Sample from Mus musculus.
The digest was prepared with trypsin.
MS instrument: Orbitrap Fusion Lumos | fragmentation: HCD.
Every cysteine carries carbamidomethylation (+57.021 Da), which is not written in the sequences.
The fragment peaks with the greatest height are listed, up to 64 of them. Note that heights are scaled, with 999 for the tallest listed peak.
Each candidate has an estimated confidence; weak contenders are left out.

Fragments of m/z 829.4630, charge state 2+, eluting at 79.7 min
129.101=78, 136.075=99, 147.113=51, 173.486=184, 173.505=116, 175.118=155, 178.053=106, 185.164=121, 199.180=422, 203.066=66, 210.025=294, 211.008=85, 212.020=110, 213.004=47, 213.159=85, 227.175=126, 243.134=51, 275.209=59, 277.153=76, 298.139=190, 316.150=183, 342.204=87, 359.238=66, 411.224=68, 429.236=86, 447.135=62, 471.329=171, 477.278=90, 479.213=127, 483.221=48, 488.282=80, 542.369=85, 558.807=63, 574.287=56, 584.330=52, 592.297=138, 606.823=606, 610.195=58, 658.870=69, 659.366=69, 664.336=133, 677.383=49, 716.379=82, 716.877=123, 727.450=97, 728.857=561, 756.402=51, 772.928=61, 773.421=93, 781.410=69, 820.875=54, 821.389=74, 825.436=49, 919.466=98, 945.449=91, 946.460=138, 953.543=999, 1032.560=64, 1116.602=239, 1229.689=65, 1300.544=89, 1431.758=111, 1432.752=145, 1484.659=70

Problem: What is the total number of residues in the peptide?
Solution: Peptide length = 15 residues.

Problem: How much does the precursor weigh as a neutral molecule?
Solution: Multiplying (m/z − 1.00728) by 2 gives a neutral mass of 1656.911 Da.

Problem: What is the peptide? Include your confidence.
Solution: LIN(deam)SLYPEGQAPVKK, confident

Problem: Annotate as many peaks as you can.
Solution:
147.113 y1 +K
275.209 y2 +K
471.329 y4 +PV
542.369 y5 +A
727.450 y7 +GQ
953.543 y9 +PE
477.278 y9^2+
1116.602 y10 +Y
558.807 y10^2+
1229.689 y11 +L
658.870 y12^2+ +S
1431.758 y13 +N(deam)
716.379 y13^2+
772.928 y14^2+ +I
227.175 b2 +LI
342.204 b3 +N(deam)
429.236 b4 +S
756.402 b14^2+
129.101 y1-H2O
411.224 b4-H2O
199.180 a2
298.139 internal-IN(deam)S-H2O
316.150 internal-IN(deam)S
479.213 internal-N(deam)SLY
483.221 internal-PEGQA
136.075 imm. Y
659.366 y12^2+ M+1
716.877 y13^2+ M+1
1432.752 y13 M+1

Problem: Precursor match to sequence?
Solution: Theoretical m/z 829.4616; mass error +1.7 ppm.

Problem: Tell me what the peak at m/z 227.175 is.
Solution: The peak at m/z 227.175 is assigned to b2, which represents the first 2 residues (LI), charge 1+.

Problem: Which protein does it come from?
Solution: Transgelin-2 (Tagln2, Q9WVA4), residues 65 to 79.

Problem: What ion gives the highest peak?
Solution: m/z 953.543 is identified as y9, representing the last 9 residues (PEGQAPVKK), charge 1+.